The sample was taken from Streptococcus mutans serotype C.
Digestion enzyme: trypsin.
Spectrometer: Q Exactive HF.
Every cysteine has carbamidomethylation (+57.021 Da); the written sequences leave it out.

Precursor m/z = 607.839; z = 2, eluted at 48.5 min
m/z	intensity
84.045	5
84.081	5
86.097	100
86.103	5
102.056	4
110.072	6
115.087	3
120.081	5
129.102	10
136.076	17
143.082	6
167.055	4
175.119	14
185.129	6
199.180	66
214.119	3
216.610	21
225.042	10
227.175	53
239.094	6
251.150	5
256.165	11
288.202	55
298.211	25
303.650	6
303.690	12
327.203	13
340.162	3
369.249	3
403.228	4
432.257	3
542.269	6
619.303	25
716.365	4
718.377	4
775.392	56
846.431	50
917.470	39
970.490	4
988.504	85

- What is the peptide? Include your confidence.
  * ILAAAGVSEDIR 99%

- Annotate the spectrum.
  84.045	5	E-H2O immonium
84.081	5	n/a
86.097	100	L/I immonium
86.103	5	n/a
102.056	4	E immonium
110.072	6	n/a
115.087	3	internal-AA-CO
120.081	5	n/a
129.102	10	n/a
136.076	17	n/a
143.082	6	internal-AA
167.055	4	n/a
175.119	14	y1
185.129	6	internal-LA
199.180	66	a2
214.119	3	internal-AAA
216.610	21	n/a
225.042	10	n/a
227.175	53	b2
239.094	6	n/a
251.150	5	n/a
256.165	11	internal-LAA
288.202	55	y2
298.211	25	b3
303.650	6	n/a
303.690	12	n/a
327.203	13	internal-LAAA
340.162	3	n/a
369.249	3	b4
403.228	4	y3
432.257	3	n/a
542.269	6	n/a
619.303	25	y5
716.365	4	n/a
718.377	4	y6
775.392	56	y7
846.431	50	y8
917.470	39	y9
970.490	4	y10-H2O
988.504	85	y10

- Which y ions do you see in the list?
  y1, y2, y3, y5, y6, y7, y8, y9 and y10.

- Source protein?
  Small ribosomal subunit protein uS13 (rpsM, Q8DS35), residues 33 to 44.